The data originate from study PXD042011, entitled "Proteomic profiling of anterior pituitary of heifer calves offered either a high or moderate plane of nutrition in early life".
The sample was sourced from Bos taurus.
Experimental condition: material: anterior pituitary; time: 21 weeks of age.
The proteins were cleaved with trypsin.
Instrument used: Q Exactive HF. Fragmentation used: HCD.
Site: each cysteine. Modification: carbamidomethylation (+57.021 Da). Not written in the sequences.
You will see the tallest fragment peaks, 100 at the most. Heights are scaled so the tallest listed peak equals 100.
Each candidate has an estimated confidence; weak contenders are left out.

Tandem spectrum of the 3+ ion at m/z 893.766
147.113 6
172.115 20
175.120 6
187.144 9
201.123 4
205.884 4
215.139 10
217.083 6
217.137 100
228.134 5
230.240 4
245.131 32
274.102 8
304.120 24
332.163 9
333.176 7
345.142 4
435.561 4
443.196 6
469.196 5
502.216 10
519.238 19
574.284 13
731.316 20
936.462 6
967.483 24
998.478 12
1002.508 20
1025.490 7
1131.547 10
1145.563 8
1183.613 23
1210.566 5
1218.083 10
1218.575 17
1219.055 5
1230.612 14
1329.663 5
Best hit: MISEGLDPDLLERPDAPVPDGEGEK
Certainty: good
Modified residues: none; Monoisotopic mass: 2678.2745 Da; Bonds covered: 9 of 24; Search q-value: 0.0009; Protein's organism: Bos taurus; Neutral mass: 2678.276 Da; Order not fixed by the main ion series: M1-I2, E4-D7, P8-R13, P14-D15, A16-V18, P19-D20, G21-E22, G23-E24
Matched peaks: y_1 (147.113), int. IS (201.123), int. SE (217.083), a_2 (217.137), b_2 (245.131), int. SEG (274.102), b_3 (332.163), y_3 (333.176), b_4-H2O (443.196), y_5-NH3 (502.216), y_5 (519.238), y_7 (731.316), y_18^2 (967.483), y_10 (998.478), y_12 (1210.566), y_23^2 (1218.083), y_23^2 iso1 (1218.575)